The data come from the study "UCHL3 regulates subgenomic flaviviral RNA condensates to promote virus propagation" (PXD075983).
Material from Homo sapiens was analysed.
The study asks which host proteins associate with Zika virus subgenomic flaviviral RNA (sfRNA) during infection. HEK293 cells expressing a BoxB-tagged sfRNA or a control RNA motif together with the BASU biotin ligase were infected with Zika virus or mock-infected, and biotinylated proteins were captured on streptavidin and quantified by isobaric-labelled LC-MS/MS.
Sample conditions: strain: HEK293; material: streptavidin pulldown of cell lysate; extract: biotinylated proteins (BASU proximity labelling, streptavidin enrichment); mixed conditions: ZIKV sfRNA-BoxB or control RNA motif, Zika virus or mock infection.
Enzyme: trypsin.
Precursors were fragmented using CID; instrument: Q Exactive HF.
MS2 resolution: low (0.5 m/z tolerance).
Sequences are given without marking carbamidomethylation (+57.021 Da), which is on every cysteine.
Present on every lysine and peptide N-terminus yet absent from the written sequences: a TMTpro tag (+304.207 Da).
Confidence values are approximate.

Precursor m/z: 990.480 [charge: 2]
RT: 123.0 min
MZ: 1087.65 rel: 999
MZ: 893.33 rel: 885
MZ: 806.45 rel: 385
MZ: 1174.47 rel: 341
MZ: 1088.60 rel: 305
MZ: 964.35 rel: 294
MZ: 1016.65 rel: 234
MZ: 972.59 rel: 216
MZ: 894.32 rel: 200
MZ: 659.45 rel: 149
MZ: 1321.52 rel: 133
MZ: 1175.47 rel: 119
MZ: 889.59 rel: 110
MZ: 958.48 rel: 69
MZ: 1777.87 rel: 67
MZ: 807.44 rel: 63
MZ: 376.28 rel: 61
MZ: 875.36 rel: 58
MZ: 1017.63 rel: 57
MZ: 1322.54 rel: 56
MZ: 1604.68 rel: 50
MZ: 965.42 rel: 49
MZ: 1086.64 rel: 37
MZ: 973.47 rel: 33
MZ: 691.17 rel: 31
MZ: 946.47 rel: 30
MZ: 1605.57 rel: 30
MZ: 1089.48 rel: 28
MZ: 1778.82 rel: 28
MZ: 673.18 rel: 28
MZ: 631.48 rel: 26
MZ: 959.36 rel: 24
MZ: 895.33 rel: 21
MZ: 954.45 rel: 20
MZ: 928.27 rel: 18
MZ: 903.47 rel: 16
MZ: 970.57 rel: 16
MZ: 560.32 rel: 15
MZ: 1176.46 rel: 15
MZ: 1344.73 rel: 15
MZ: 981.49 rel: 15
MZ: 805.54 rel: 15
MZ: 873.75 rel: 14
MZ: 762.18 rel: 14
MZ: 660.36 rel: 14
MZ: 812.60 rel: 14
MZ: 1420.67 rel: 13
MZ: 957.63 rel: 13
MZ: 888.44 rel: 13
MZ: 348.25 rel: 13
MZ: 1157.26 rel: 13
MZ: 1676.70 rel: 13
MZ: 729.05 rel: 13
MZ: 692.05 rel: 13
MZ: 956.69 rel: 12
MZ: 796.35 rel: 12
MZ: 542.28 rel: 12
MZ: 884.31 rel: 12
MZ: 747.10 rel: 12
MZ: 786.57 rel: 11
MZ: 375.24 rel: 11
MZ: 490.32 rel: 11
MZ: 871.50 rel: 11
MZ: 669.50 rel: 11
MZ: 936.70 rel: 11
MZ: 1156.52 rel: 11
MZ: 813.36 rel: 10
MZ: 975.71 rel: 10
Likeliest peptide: APSVFPLAPCCGDTPS
Match confidence: 0.99
Could also be: n/a
Modified residues: only the fixed ones | Calculated mass: 1978.9453 Da
Peak annotations:
| m/z | ion |
|---|---|
| 893.33 | y8 |
| 964.35 | y9 |
| 1174.47 | y11 |
| 1321.52 | y12 |
| 1604.68 | y15 |
| 376.28 | b1 |
| 659.45 | b4 |
| 806.45 | b5 |
| 1016.65 | b7 |
| 1087.65 | b8 |
| 1344.73 | b10 |
| 1777.87 | b14 |
| 875.36 | y8-H2O |
| 946.47 | y9-H2O |
| 631.48 | a4 |
| 660.36 | b4 iso1 |
| 807.44 | b5 iso1 |
| 894.32 | y8 iso1 |
| 965.42 | y9 iso1 |
| 1017.63 | b7 iso1 |
| 1088.60 | b8 iso1 |
| 1175.47 | y11 iso1 |
| 1322.54 | y12 iso1 |
| 1605.57 | y15 iso1 |
| 1778.82 | b14 iso1 |